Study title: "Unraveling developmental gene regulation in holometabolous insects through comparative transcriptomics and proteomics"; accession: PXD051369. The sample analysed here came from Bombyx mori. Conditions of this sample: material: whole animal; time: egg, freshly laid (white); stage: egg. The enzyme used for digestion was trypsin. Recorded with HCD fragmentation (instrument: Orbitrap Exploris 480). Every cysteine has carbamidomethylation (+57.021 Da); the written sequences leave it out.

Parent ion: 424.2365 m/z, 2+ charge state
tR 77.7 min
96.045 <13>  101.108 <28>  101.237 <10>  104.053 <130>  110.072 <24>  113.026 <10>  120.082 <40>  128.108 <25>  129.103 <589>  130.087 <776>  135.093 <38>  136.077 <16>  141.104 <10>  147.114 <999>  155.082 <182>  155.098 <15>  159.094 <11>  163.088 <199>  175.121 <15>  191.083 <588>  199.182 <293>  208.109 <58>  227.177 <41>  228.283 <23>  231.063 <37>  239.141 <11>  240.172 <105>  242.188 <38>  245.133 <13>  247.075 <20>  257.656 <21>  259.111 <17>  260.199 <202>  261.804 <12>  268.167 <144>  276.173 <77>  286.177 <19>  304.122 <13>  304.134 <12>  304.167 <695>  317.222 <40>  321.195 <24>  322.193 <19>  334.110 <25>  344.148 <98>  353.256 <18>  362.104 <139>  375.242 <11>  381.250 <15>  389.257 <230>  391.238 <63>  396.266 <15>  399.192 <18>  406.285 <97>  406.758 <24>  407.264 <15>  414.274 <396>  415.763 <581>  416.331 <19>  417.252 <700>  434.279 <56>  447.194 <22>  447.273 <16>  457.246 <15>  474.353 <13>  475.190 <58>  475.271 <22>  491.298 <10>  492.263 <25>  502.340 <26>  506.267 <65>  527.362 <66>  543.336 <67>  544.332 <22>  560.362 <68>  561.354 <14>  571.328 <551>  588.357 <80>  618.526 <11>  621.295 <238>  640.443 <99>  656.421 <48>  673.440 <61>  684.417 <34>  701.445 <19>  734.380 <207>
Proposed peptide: LLDDMLK
Conf.: 0.99
Close rivals: none
Mods: none
Elemental formula: C37H66N8O12S
Theoretical neutral mass: 846.4521 Da
Precursor error: +7.5 ppm
Intensity explained: 40%
Cleavages seen: 6 of 6
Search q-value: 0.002
Protein's organism: Bombyx mori
Fragment matches:
imm(K)	101.11
imm(M)	104.05
y1-H2O	129.10
y1-NH3	130.09
y1	147.11
a2	199.18
b2	227.18
y2-H2O	242.19
y2	260.20
int. LDD	344.15
int. DDM	362.10
y3	391.24
int. LDDM	475.19
y4	506.27
y5	621.30
y6	734.38